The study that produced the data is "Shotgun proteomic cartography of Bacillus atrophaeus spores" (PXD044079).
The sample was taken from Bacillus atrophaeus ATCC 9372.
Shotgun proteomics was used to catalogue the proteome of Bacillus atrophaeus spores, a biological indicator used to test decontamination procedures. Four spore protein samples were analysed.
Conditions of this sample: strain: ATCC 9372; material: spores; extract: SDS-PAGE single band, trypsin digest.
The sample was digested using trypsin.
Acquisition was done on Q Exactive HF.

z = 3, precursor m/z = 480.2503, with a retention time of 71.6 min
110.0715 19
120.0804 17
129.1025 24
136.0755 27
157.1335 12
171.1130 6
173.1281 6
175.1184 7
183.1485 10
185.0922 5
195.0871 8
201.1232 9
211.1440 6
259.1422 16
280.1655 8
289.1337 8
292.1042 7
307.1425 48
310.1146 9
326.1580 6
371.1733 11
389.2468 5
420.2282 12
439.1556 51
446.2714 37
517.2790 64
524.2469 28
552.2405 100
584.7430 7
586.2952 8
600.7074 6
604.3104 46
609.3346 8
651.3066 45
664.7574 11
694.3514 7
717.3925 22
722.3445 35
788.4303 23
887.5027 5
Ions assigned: 552.2405 = b5; 517.2790 = y4; 439.1556 = b4; 307.1425 = y2; 604.3104 = y5; 651.3066 = b6; 722.3445 = b7; 524.2469 = a5; 129.1025 = y1-H2O; 788.4303 = y7; 717.3925 = y6; 110.0715 = immonium H; 259.1422 = y4^2; 420.2282 = y3; 371.1733 = internal PIC(+57.02); 183.1485 = internal PI-CO; 201.1232 = internal LS; 310.1146 = b3; 195.0871 = b2; 289.1337 = y2-H2O; 586.2952 = y5-H2O; 694.3514 = a7; 292.1042 = b3-H2O; 326.1580 = b6^2; 211.1440 = internal PI; 173.1281 = internal LS-CO; 171.1130 = internal VA; 887.5027 = y8; 185.0922 = internal SP
Candidate peptides: {"HGDEIVALSPIC(+57.02)K": "confident"}
PTMs: carbamidomethylation on C12; Chemical formula: C62H103N17O20S; Monoisotopic mass: 1437.7286 Da; Error: +0.3 ppm; Intensity explained: 82%; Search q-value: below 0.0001; Protein's organism: Bacillus atrophaeus; Measured neutral mass: 1437.729 Da